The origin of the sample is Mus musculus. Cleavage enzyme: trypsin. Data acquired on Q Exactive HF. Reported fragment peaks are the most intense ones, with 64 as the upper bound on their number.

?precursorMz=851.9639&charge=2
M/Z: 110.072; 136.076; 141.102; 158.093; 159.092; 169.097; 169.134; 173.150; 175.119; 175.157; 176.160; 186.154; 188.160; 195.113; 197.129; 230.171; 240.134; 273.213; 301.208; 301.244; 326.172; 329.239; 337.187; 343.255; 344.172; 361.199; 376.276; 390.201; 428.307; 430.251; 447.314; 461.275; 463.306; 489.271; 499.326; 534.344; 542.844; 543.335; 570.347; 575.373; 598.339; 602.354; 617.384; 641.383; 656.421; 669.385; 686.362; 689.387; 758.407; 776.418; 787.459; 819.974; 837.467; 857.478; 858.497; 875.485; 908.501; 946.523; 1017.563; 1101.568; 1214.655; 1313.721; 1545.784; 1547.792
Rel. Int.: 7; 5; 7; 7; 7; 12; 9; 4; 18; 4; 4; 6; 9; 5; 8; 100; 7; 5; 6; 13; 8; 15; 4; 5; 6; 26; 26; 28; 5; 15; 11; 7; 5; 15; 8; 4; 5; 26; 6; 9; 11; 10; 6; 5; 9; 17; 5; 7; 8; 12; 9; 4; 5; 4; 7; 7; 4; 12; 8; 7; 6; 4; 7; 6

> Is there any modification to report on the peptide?
Yes (a TMT 6/10/11-plex tag on the N-terminus and carbamidomethylation on C1).

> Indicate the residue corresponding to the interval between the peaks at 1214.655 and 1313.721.
Between the peaks lies a gap of 99.066, matching valine (V), for which the residue mass is 99.068.

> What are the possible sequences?
[TMT6plex]-C[Carbamidomethyl]VLSSVAAPVEWR
Estimated probability: 99%

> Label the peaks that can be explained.
158.09 -> y1-17, 159.09 -> immonium W, 175.12 -> y1, 230.17 -> whole tag, 240.13 -> int. AAP, 326.17 -> int. PVE, 344.17 -> y2-17, 361.20 -> y2, 390.20 -> b1, 461.28 -> a2, 489.27 -> b2, 602.35 -> b3, 686.36 -> y5, 689.39 -> b4, 758.41 -> b5-18, 776.42 -> b5, 857.48 -> b6-18, 875.49 -> b6, 946.52 -> b7, 1017.56 -> b8, 1101.57 -> y10, 1214.66 -> y11, 1313.72 -> y12

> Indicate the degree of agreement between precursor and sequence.
The expected m/z is 851.9610, making the error +3.4 ppm.

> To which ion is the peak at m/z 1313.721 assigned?
The ion y12 gives the peak at m/z 1313.721; it corresponds to the last 12 residues (VLSSVAAPVEWR), charge 1+.